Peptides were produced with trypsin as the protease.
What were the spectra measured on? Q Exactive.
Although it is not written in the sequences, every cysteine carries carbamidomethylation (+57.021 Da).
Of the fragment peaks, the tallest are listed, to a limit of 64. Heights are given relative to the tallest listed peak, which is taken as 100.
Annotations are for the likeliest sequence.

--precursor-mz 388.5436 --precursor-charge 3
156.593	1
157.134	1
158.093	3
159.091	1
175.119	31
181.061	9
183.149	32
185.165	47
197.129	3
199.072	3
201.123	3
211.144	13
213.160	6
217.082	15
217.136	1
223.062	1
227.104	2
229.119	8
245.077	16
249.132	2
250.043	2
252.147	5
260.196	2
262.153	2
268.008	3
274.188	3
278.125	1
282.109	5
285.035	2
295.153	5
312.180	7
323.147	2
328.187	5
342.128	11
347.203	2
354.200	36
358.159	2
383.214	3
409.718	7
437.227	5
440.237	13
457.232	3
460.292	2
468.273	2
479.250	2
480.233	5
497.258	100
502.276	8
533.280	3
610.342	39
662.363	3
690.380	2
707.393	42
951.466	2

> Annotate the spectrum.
{"175.12": "y1 +R", "312.18": "y2 +H", "156.59": "y2 2+", "383.21": "y3 +A", "440.24": "y4 +G", "497.26": "y5 +G", "249.13": "y5 2+", "610.34": "y6 +L", "707.39": "y7 +P", "354.20": "y7 2+", "951.47": "y9 +DE", "213.16": "b2 +VI", "328.19": "b3 +D", "457.23": "b4 +E", "158.09": "y1-NH3", "295.15": "y2-NH3", "480.23": "y5-NH3", "409.72": "y8-H2O 2+", "185.17": "a2", "183.15": "internal PL-CO", "201.12": "internal ID-CO", "211.14": "internal PL", "217.08": "internal DE-CO", "227.10": "internal EP", "229.12": "internal ID", "245.08": "internal DE", "323.15": "internal GGAH", "342.13": "internal DEP", "358.16": "internal IDE", "533.28": "internal PLGGAH"}

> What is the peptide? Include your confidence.
- VIDEPLGGAHR (very high)

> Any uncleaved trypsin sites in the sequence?
There are none.

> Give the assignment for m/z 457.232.
The ion b4 accounts for m/z 457.232: the first 4 residues (VIDE), charge 1+.

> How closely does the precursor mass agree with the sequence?
Error in ppm: -0.4 (calculated m/z 388.5438).

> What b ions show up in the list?
b2, b3 and b4.